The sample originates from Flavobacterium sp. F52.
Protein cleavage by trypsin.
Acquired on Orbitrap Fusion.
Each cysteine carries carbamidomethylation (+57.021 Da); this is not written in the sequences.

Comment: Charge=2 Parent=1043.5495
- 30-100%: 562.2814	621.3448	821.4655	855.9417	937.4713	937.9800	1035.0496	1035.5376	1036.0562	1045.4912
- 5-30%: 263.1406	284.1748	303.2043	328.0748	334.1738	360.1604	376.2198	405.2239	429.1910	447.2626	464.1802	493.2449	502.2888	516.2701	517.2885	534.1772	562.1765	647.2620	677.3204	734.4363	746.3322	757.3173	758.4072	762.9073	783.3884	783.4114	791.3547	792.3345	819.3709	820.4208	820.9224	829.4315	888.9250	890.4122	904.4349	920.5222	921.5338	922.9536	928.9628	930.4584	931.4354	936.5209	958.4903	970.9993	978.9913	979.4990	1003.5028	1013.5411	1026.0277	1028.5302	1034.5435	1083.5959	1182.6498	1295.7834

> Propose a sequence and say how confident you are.
LVYADNDIVYVSIHSLHK [99%]

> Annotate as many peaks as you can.
284.1748 -> y2; 334.1738 -> int(VYA); 376.2198 -> b3; 447.2626 -> b4; 562.2814 -> b5; 621.3448 -> y5; 734.4363 -> y6; 762.9073 -> y13^2+; 791.3547 -> b7; 820.4208 -> y14^2+; 820.9224 -> y14^2+ M+1; 821.4655 -> y7; 855.9417 -> y15^2+; 904.4349 -> b8; 920.5222 -> y8; 921.5338 -> y8 M+1; 928.9628 -> y16-NH3^2+; 937.4713 -> y16^2+; 937.9800 -> y16^2+ M+1; 1003.5028 -> b9; 1034.5435 -> parent-H2O^2+; 1035.0496 -> parent-NH3^2+; 1083.5959 -> y9; 1182.6498 -> y10

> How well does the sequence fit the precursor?
The computed m/z is 1043.5520; the error is therefore -2.4 ppm.